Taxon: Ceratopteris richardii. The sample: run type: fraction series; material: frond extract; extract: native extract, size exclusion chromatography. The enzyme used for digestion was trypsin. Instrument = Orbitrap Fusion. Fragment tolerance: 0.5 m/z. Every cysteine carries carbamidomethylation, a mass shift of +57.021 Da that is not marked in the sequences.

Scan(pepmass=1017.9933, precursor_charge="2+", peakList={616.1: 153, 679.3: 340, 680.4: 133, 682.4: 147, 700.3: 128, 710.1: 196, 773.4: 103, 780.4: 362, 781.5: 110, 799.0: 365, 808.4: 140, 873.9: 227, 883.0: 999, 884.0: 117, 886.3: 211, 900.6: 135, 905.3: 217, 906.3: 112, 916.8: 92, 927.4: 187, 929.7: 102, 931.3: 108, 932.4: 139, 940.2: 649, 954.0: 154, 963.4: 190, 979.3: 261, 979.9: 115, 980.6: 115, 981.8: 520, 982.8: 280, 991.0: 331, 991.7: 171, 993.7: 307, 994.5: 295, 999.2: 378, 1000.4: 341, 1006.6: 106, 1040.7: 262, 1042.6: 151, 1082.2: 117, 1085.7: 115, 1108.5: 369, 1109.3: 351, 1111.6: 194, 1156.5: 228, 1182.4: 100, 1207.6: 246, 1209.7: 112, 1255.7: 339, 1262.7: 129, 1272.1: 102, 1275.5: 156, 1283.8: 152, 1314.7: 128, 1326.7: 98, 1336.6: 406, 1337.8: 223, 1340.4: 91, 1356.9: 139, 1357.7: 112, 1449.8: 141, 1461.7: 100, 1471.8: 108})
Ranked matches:
  GVNPW[+31.9898]IEVDGGVTPSNAYK (prob. 0.85)
Chemical formula: C90H135N23O31 | Calculated monoisotopic mass: 2033.9694 Da | Cleavages seen: 10 of 18 | Protein's organism: Ceratopteris richardii | Measured neutral mass: 2033.972 Da
Ions assigned: 679.3 y6 | 780.4 y7 | 993.7 y10 | 1108.5 y11 | 1207.6 y12 | 1336.6 y13 | 1449.8 y14 | 883.0 y16 2+ | 940.2 y17 2+ | 927.4 b8 | 1042.6 b9 | 1156.5 b11 | 1255.7 b12 | 680.4 y6 isotope | 781.5 y7 isotope